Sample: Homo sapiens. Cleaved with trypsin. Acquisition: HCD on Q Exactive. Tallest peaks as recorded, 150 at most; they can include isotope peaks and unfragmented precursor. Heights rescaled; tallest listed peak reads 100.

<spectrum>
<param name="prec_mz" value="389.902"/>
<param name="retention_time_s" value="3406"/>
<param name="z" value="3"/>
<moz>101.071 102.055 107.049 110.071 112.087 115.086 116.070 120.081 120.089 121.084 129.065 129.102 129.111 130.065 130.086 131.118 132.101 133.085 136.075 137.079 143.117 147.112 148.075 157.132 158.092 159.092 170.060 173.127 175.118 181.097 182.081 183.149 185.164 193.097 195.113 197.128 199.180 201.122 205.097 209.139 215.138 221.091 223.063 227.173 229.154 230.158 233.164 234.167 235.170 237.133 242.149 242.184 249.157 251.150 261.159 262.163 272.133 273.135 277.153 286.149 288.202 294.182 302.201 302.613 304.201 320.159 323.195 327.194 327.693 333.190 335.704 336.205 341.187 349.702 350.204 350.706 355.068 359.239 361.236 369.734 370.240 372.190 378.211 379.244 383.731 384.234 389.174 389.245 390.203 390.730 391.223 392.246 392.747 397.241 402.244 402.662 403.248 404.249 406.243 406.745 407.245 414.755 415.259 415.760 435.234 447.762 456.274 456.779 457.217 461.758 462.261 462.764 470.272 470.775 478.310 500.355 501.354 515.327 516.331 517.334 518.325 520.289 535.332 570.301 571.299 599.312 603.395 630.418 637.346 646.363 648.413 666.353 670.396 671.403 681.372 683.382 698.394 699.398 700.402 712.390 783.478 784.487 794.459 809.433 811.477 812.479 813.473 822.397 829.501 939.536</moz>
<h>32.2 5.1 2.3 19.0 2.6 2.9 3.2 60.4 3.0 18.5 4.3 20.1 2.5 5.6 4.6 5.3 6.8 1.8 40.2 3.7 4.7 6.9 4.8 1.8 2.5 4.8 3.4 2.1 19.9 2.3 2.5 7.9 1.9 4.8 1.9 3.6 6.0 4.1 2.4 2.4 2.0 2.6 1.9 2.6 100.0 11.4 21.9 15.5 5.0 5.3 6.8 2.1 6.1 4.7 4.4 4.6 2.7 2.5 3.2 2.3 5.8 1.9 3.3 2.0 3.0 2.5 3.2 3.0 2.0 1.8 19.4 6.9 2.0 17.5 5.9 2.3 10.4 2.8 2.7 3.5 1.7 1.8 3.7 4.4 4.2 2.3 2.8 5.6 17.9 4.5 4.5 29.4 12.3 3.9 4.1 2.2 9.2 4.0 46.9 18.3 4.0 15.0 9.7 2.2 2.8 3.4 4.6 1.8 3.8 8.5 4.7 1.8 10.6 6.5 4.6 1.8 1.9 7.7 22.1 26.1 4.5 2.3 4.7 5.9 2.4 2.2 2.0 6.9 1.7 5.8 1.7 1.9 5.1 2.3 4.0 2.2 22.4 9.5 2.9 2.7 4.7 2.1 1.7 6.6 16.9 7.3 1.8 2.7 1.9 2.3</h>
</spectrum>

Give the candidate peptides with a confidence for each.
KLHVGYLQPL
Posterior probability: 0.99

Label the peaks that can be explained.
101.071 Imm-Q; 110.071 Imm-H; 132.101 y1; 136.075 Imm-Y; 137.079 Imm-Y iso1; 229.154 y2; 230.158 y2 iso1; 242.184 b2; 320.159 VGY internal; 341.187 b6-NH3^2; 349.702 b6^2; 350.204 b6^2 iso1; 350.706 b6^2 iso2; 361.236 b3-H2O; 379.244 b3; 397.241 b7-H2O^2; 406.243 b7^2; 406.745 b7^2 iso1; 407.245 b7^2 iso2; 457.217 HVGY internal; 461.758 b8-NH3^2; 462.261 b8-NH3^2 iso1; 462.764 b8-NH3^2 iso2; 470.272 b8^2; 470.775 b8^2 iso1; 478.310 b4; 535.332 b5; 670.396 a6; 671.403 a6 iso1; 681.372 b6-NH3; 698.394 b6; 699.398 b6 iso1; 700.402 b6 iso2; 783.478 a7; 784.487 a7 iso1; 794.459 b7-NH3; 811.477 b7; 812.479 b7 iso1; 939.536 b8

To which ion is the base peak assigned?
At m/z 229.154: y2, corresponding to the last 2 residues (PL), charge 1+.